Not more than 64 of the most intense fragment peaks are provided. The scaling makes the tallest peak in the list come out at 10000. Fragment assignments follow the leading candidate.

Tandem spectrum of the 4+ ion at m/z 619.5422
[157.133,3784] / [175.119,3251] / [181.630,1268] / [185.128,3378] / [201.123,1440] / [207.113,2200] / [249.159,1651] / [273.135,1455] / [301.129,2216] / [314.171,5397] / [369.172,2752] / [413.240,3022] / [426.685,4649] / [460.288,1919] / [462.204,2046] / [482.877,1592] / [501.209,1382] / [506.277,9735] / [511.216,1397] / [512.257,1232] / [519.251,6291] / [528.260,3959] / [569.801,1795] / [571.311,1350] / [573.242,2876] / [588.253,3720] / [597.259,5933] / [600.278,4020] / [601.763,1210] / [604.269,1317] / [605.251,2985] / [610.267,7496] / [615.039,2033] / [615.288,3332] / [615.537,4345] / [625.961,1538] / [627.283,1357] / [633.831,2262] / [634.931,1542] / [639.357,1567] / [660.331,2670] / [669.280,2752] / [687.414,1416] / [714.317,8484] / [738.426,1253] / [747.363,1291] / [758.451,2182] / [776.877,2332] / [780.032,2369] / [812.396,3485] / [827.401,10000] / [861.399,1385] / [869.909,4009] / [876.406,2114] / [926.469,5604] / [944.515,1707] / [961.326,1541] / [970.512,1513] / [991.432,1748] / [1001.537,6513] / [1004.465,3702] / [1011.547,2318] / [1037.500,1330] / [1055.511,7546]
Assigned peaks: 175.119: y1 +R, 460.288: y4 +ALT, 687.414: y6 +NL, 758.451: y7 +A, 944.515: y9 +GE, 1001.537: y10 +G, 569.801: y11++ +H, 633.831: y13++ +AG, 776.877: y16++ +GND, 812.396: y17++ +A, 869.909: y18++ +D, 625.961: y19+++ +H, 780.032: y23+++, 301.129: b2 +HY, 501.209: b4 +EA, 600.278: b5 +V, 369.172: b6++ +H, 426.685: b7++ +D, 462.204: b8++ +A, 605.251: b11++ +GND, 669.280: b13++ +AG, 511.216: b15+++ +HG, 573.242: b17+++ +GE, 634.931: b19+++ +AN, 861.399: y18-NH3++, 273.135: a2, 615.039: parent-H2O++++, 615.288: parent-NH3++++, 615.537: parent-NH3++++ isotope
Top hit: HYEAVHDAGNDAGHGGEANLALTR
Match confidence: confident, 99%
Modifications: none; Calculated mass: 2474.1323 Da; Bond coverage: 16 of 23; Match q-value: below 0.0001; Protein: Early endosome antigen 1 (LOC100758601, A0A8C2LK40); Residues: 59-82; Organism: Cricetulus griseus; Neutral mass: 2474.140 Da

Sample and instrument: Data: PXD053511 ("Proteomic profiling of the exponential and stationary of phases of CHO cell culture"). Species of origin: Cricetulus griseus. Sample details: strain: CHO-K1GS (non-antibody producing); material: cell pellet; medium: CD FortiCHO with 4 mM L-glutamine; treatment: cycloheximide before harvest; dose: 100 µg/ml for 5 min; time: 96 h (exponential phase). Proteolytic enzyme: trypsin. Which instrument and fragmentation? Orbitrap Eclipse and HCD.